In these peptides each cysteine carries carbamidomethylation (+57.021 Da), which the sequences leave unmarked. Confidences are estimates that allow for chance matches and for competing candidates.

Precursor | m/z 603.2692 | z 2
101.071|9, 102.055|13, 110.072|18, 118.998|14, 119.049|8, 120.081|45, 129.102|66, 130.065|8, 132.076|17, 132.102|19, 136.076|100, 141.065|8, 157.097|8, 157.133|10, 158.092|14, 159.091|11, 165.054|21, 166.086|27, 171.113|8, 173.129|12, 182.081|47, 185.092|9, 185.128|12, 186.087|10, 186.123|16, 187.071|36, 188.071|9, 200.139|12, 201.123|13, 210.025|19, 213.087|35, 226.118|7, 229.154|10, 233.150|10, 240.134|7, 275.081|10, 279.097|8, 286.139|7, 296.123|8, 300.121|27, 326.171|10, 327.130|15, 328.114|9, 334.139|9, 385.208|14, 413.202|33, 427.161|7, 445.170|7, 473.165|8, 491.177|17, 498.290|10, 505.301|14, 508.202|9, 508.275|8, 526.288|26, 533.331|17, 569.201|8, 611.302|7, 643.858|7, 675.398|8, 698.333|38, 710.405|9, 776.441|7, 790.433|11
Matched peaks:
182.081	y1 +Y
296.123	y2 +N
508.202	y4 +PD
185.092	b2 +SP
300.121	b3 +D
413.202	b4 +L
526.288	b5 +L
698.333	b7 +GD
279.097	y2-NH3
491.177	y4-NH3
508.275	b5-H2O
157.097	a2
385.208	a4
498.290	a5
286.139	int. LGD
326.171	int. PDL
327.130	int. PDN
328.114	int. DPD
611.302	int. PDLLGD
136.076	imm. Y
Best match: SPDLLGDPDNY - firm, 99%
Modifications: none; Calculated monoisotopic mass: 1204.5248 Da; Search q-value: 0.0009; Protein: Cytochrome b (MT-CYB, P00156); Position in protein: 246-256; Protein's organism: Homo sapiens; Neutral mass: 1204.524 Da; Residues whose order the peaks leave open: S1-P2, G6-D7, P8-D9

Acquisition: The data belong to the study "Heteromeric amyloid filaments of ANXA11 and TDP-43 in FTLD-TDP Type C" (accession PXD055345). The specimen is from Homo sapiens. Conditions of this sample: material: prefrontal cortex, sarkosyl-insoluble filament extract; clinical group: FTLD-TDP type C; extract: sarkosyl-insoluble, chymotrypsin digest; fraction: 1. The digest was prepared with chymotrypsin. Instrument: Q Exactive Plus, HCD.